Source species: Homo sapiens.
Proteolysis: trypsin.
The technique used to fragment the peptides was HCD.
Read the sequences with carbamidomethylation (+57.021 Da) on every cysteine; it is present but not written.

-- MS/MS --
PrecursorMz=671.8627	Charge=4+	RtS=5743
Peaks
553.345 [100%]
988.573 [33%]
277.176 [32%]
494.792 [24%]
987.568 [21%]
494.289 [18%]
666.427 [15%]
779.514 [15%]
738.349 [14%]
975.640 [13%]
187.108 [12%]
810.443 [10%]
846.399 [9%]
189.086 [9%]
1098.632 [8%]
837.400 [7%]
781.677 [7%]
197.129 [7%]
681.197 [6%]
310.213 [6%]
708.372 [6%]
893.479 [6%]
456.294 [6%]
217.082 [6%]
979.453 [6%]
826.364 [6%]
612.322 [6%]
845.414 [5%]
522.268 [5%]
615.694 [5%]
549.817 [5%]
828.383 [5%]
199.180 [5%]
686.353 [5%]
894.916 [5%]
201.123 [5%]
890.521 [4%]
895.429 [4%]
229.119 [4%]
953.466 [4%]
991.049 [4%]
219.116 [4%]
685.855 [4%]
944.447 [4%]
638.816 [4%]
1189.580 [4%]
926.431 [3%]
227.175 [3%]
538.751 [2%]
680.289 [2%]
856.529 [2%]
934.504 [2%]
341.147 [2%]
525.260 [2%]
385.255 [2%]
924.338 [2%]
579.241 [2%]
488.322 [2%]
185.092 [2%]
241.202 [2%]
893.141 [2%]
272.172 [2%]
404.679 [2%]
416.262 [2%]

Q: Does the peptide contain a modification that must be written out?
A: None.

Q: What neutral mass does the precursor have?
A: A neutral mass of 2683.422 Da follows from (m/z − 1.00728) × 4.

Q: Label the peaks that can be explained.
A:
272.172,y2
385.255,y3
456.294,y4
553.345,y5
277.176,y5^2+
666.427,y6
779.514,y7
975.640,y9
488.322,y9^2+
217.082,b2
738.349,b7
979.453,b10
538.751,b11^2+
1189.580,b12
638.816,b13^2+
953.466,b20^2+
846.399,b18-H2O^2+
894.916,b19-H2O^2+
944.447,b20-H2O^2+
189.086,a2
185.092,PS internal
197.129,VP internal
199.180,LL-CO internal
201.123,LS internal
227.175,LL internal
310.213,PVL internal
522.268,PTSHV internal

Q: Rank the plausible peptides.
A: DTPTSHVPSGPLSSSATSPVLLPALPR (99%)